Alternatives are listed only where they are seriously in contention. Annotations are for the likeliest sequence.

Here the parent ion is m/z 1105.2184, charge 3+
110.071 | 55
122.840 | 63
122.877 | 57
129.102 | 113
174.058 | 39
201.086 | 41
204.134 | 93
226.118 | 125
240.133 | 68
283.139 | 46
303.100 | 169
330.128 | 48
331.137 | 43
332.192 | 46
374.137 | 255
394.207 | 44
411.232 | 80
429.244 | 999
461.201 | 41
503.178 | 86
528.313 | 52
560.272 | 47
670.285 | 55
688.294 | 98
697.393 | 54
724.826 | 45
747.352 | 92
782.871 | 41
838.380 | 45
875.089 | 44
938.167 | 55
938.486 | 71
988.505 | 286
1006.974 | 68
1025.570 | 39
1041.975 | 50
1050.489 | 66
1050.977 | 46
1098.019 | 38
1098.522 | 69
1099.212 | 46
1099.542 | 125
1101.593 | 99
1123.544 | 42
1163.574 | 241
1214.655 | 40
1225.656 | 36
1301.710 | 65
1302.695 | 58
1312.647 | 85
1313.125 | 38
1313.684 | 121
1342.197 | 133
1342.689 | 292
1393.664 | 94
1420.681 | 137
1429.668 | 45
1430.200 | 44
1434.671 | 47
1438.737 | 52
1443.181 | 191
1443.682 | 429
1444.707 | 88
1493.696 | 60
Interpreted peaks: 110.07 -> immonium H; 129.10 -> y1-H2O; 174.06 -> b1; 201.09 -> int EA; 204.13 -> y2; 226.12 -> int PQ; 283.14 -> int PQG; 303.10 -> b2; 330.13 -> int EAE; 332.19 -> y3; 374.14 -> b3; 411.23 -> y4-H2O; 429.24 -> y4; 461.20 -> int PAEY; 503.18 -> b4; 528.31 -> y5; 560.27 -> int PAEYV; 670.29 -> b6-H2O; 688.29 -> b6; 838.38 -> b15(2+); 988.51 -> y9; 1006.97 -> b18(2+); 1041.98 -> b19-NH3(2+); 1050.49 -> b19(2+); 1098.02 -> b20-H2O(2+); 1098.52 -> b20-NH3(2+); 1099.21 -> precursor-H2O(3+); 1099.54 -> precursor-NH3(3+); 1101.59 -> y10; 1163.57 -> b21(2+); 1214.66 -> y11; 1301.71 -> y12; 1313.68 -> y24(2+); 1342.20 -> y25(2+); 1342.69 -> y25(2+)+i; 1393.66 -> b25(2+); 1434.67 -> b26-NH3(2+); 1443.18 -> b26(2+); 1443.68 -> b26(2+)+i
Putative IDs:
1. [+42.0106]-MEAEKGPGPEELHVEVTHSILPAEYVPQGK, high
Formula: C147H229N37O48S
Calculated monoisotopic mass: 3312.6336 Da
Explained intensity: 78%
Cleavages seen: 15 of 29
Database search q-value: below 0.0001
Protein's organism: Marchantia polymorpha
Precursor neutral mass: 3312.633 Da
Order not shown by the fragments: P7-E15, V16-H18, P22-Y25, G29-K30

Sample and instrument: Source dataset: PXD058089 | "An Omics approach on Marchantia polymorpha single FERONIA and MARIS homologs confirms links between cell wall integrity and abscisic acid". This one is from Marchantia polymorpha. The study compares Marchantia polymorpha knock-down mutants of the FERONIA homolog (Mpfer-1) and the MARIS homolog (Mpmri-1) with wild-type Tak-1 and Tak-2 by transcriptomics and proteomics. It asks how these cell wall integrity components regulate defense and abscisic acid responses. Conditions of this sample: run type: fraction series; material: thallus with rhizoids; pooled conditions: Tak-1, Tak-2, Mpfer-1, Mpmri-1; extract: strong cation exchange fractionation; fraction: SCX fraction 8. The peptides result from digestion with trypsin. Which instrument and fragmentation? Q Exactive Plus and HCD.